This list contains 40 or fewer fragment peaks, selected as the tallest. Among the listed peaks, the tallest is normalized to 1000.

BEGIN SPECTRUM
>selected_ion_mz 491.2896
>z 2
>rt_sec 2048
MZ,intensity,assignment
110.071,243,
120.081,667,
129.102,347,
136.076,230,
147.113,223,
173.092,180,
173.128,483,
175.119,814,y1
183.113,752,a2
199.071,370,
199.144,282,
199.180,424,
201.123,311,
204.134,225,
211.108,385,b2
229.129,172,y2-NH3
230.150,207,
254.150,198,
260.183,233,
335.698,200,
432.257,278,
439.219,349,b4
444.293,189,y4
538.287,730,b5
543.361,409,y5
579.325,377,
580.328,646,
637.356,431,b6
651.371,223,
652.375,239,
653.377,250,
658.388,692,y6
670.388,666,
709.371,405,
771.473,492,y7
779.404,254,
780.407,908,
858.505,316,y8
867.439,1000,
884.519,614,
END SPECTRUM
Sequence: [Delta:H(2)C(2)]-PSIDVVVAR (0.85)
Precursor mass error: -0.8 ppm
Explained intensity: 35%
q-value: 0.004
Observed mass: 980.565 Da
Residues whose order the peaks leave open: V7-A8

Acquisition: The proteins had been digested by trypsin. Fragment spectra were generated by HCD and measured on Orbitrap Exploris 480.